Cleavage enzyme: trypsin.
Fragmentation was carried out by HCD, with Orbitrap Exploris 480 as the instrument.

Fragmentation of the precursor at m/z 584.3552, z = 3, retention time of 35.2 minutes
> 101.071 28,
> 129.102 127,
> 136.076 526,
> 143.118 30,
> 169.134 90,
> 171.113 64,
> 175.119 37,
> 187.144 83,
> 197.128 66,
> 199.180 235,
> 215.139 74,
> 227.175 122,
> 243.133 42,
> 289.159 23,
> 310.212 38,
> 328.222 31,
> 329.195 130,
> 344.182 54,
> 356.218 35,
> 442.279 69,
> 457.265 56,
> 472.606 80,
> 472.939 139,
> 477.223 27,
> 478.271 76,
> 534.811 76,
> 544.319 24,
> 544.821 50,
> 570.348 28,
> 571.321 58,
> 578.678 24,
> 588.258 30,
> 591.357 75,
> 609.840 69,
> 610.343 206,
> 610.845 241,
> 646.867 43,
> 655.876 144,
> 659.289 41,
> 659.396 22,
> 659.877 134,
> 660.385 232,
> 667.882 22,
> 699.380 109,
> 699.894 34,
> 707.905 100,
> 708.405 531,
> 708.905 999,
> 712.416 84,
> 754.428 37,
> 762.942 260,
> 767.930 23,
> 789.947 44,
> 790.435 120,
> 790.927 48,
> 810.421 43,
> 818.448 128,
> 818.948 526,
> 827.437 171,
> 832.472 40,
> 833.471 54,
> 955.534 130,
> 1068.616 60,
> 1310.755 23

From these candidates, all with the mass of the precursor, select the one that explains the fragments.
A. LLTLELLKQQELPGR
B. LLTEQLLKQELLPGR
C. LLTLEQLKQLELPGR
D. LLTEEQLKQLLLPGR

Selected: A, LLTLELLKQQELPGR. Match counts for b and y ions: 18 for A, 8 for B, 12 for C and 11 for D.

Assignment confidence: 99%
Peak identities: [(101.071, "immonium Q"), (175.119, "y1"), (199.180, "a2"), (227.175, "b2"), (310.212, "b3-H2O"), (328.222, "b3"), (329.195, "y3"), (344.182, "internal TLE"), (356.218, "internal LEL"), (442.279, "y4"), (457.265, "internal LTLE"), (478.271, "y8^2"), (534.811, "y9^2"), (570.348, "b5"), (571.321, "y5"), (578.678, "parent-NH3^3"), (591.357, "y10^2"), (655.876, "y11^2"), (699.380, "y6"), (712.416, "y12^2"), (754.428, "y13-NH3^2"), (762.942, "y13^2"), (810.421, "y7-NH3"), (827.437, "y7"), (955.534, "y8"), (1068.616, "y9"), (1310.755, "y11")]